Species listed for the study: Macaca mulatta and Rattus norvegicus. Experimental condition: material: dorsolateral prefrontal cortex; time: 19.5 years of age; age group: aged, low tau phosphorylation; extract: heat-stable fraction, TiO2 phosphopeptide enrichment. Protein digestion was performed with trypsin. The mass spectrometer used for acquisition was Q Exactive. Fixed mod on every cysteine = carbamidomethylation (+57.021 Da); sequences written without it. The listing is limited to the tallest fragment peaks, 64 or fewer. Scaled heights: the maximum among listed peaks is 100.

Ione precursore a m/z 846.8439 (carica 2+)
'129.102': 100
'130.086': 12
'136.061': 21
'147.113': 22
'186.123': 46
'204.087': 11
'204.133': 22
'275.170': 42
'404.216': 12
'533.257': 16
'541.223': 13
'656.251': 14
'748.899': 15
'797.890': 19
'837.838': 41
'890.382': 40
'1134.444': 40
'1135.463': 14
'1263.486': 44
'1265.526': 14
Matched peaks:
129.102  y_1-H2O+
186.123  y_2-H2O+
1263.486  y_12+
275.170  y_3+
837.838  prec-H2O++
890.382  y_9+
1134.444  y_11+
147.113  y_1+
204.133  y_2+
533.257  y_5+
656.251  b_6-H2O+
541.223  b_5-H2O+
404.216  y_4+
130.086  y_1-NH3+
Match: EDGKEDEGGNEEEAGK [99%]
Mods: none
Mass error: -1.5 ppm
Intensity explained: 83%
Bond coverage: 8 of 15
Neutral mass: 1691.673 Da